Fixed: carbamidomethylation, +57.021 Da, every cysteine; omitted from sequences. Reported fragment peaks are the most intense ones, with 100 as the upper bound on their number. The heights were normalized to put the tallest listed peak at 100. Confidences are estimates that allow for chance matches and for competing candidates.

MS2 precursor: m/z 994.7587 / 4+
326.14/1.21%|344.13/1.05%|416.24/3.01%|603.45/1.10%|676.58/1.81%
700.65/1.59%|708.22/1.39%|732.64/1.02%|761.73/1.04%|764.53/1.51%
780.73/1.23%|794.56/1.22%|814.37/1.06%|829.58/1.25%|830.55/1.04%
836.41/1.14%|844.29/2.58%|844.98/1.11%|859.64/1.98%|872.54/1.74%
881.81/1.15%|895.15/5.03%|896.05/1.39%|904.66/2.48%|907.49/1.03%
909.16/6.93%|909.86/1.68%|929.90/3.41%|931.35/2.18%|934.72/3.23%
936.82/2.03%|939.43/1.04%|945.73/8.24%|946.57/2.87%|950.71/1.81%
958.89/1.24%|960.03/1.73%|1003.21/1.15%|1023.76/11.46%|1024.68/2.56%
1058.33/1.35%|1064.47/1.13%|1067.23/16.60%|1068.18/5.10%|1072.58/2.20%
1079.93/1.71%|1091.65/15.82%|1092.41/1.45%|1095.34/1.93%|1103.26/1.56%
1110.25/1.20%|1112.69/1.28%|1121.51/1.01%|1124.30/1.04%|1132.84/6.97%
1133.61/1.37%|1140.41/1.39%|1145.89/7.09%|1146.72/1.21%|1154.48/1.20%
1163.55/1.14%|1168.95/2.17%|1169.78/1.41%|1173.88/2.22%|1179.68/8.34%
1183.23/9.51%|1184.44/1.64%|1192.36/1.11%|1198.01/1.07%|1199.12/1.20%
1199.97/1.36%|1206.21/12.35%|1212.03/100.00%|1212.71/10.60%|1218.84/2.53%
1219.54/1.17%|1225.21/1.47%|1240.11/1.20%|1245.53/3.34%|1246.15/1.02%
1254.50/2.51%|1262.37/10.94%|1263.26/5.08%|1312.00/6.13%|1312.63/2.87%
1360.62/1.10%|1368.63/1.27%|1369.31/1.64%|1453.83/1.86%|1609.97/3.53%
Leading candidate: [Formyl]-LTTPTYGDLNHLVSATMSGVTTCLRFPGQLNADLRK
Est. probability: 50%
Not ruled out: LT[Formyl]TPTYGDLNHLVSATMSGVTTCLRFPGQLNADLRK 15%; LTT[Formyl]PTYGDLNHLVSATMSGVTTCLRFPGQLNADLRK 15%
Peak labels, taking the likeliest candidate:
ion	m/z
y3+	416.24
y15++	895.15
y16++	945.73
y18++	1023.76
y19++	1067.23
y20++	1132.84
y21++	1183.23
y22++	1218.84
y23++	1262.37
y24++	1312.00
y30+++	1091.65
y31+++	1145.89
y32+++	1179.68
y33+++	1212.03
y34+++	1245.53

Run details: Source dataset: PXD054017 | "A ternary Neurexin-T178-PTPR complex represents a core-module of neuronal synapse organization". The study's record names Mus musculus and Rattus norvegicus. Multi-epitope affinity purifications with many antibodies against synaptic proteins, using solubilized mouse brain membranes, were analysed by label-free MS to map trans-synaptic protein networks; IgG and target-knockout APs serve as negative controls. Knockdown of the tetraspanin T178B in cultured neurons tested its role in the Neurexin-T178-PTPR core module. Sample conditions: material: brain membrane fraction; treatment: affinity purification with anti-GBRG2; method: Orbitrap Elite, CID top10. The proteins had been digested by trypsin. Fragment masses are of low resolution, good to about 0.5 m/z.